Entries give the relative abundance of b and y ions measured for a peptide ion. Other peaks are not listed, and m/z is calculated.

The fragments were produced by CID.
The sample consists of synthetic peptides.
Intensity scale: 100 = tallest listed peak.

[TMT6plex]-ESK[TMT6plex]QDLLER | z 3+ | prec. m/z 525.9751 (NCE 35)
175.12	15 = y1
304.16	1 = y2
359.21	7 = b1
402.26	8 = b3++
417.25	1 = y3
446.24	2 = b2
466.28	14 = b4++
530.33	51 = y4
565.84	4 = y7++
580.34	32 = b6++
609.36	11 = y8++
636.88	29 = b7++
645.36	2 = y5
701.40	100 = b8++
773.42	2 = y6

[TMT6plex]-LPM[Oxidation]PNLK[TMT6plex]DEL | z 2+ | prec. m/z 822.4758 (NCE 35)
343.25	88 = b1
529.31	12 = y7++
651.35	62 = y9++
692.41	100 = b8++
733.43	12 = y4
756.93	25 = b9++
1057.61	50 = y7
1301.70	100 = y9

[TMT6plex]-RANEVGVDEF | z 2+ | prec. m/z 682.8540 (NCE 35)
386.27	2 = b1
400.23	2 = b5++
428.75	5 = b6++
478.28	5 = b7++
535.79	100 = b8++
566.25	1 = y5
571.35	2 = b3
600.31	30 = b9++
665.31	9 = y6
700.39	4 = b4
799.46	4 = b5
856.48	3 = b6
955.55	4 = b7
1070.58	3 = b8

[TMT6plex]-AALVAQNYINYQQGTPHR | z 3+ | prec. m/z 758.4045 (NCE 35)
301.21	22 = b1
312.18	9 = y2
372.24	13 = b2
409.23	65 = y3
412.21	9 = y7++
485.33	26 = b3
493.74	13 = y8++
510.28	13 = y4
567.30	43 = y5
584.40	87 = b4
607.31	35 = y10++
655.43	39 = b5
688.84	22 = y11++
695.36	43 = y6
745.86	87 = y12++
783.49	35 = b6
809.89	9 = y13++
823.42	52 = y7
845.41	35 = y14++
894.94	13 = y15++
897.54	35 = b7
951.48	13 = y16++
986.48	61 = y8
987.00	30 = y17++
1050.05	83 = b17++
1060.60	100 = b8
1100.52	57 = y9
1173.68	39 = b9
1213.61	22 = y10
1287.73	43 = b10
1450.79	4 = b11

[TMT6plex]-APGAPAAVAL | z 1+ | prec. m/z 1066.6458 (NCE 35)
301.21	2 = b1
455.28	6 = b3
526.32	36 = b4
541.33	10 = y6
612.37	2 = y7
623.37	1 = b5
694.41	13 = b6
765.45	37 = b7
766.45	100 = y9
864.51	73 = b8
935.55	50 = b9

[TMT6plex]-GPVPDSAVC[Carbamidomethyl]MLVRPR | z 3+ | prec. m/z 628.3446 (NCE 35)
272.17	8 = y2
287.19	3 = b1
320.72	2 = y5++
386.24	3 = y6++
428.27	3 = y3
466.25	8 = y7++
483.31	31 = b3
515.79	4 = y8++
527.34	5 = y4
551.30	2 = y9++
580.37	8 = b4
594.82	100 = y10++
640.43	3 = y5
695.39	44 = b5
700.86	6 = y12++
750.39	2 = y13++
771.47	5 = y6
782.42	4 = b6
798.92	16 = y14++
806.43	15 = b13++
853.46	16 = b7
854.96	14 = b14++
931.50	7 = y7
952.53	8 = b8
1101.60	1 = y9
1112.56	1 = b9
1243.60	2 = b10
1356.69	1 = b11

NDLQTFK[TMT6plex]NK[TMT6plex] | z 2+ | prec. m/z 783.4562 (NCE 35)
230.08	5 = b2
343.16	6 = b3
376.28	15 = y1
471.22	5 = b4
490.32	10 = y2
497.83	6 = y4++
548.35	9 = y5++
572.27	2 = b5
595.82	1 = b8++
612.38	13 = y6++
668.92	100 = y7++
719.34	8 = b6
726.43	12 = y8++
847.58	10 = y3
994.64	8 = y4
1076.59	9 = b7
1095.69	10 = y5
1190.64	8 = b8
1223.75	5 = y6
1336.84	6 = y7

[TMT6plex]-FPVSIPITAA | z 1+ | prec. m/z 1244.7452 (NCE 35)
377.24	9 = b1
472.28	6 = y5
474.29	3 = b2
573.36	13 = b3
660.39	48 = b4
773.48	100 = b5
868.51	13 = y9
870.53	3 = b6
983.61	22 = b7
1084.66	17 = b8
1155.70	25 = b9

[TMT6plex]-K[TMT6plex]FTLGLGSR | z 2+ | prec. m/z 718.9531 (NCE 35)
262.15	3 = y2
301.68	2 = y6++
319.17	8 = y3
432.26	10 = y4
474.82	19 = b4++
489.28	39 = y5
503.33	64 = b5++
559.87	71 = b6++
587.43	75 = b1
588.38	98 = b7++
602.36	27 = y6
631.90	100 = b8++
703.41	49 = y7
734.50	19 = b2
835.54	24 = b3
850.48	93 = y8
948.63	24 = b4
1005.65	31 = b5
1118.73	25 = b6
1175.76	15 = b7
1262.79	71 = b8

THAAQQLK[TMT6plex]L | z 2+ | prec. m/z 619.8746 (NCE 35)
239.11	19 = b2
310.15	15 = b3
381.19	7 = b4
489.36	28 = y2
500.82	2 = y7++
509.25	9 = b5
554.33	100 = b8++
569.35	10 = y8++
602.44	30 = y3
637.31	8 = b6
730.50	16 = y4
750.39	12 = b7
858.56	15 = y5
929.60	21 = y6
1000.64	38 = y7